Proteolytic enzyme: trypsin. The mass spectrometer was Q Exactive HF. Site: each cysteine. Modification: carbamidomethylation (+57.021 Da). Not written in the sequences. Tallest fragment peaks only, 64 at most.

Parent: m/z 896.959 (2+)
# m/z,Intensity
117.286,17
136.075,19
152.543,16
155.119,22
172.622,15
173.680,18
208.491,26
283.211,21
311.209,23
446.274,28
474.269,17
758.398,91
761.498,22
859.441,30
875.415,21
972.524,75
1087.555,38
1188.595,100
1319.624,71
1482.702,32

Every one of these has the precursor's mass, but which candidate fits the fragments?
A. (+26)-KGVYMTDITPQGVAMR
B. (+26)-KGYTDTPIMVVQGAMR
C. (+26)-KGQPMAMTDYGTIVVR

Answer: A

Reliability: fairly high
Marked peaks: 136.075 imm Y, 155.119 b1, 283.211 a3, 311.209 b3, 446.274 a4, 474.269 b4, 758.398 y7, 859.441 y8, 972.524 y9, 1087.555 y10, 1188.595 y11, 1319.624 y12, 1482.702 y13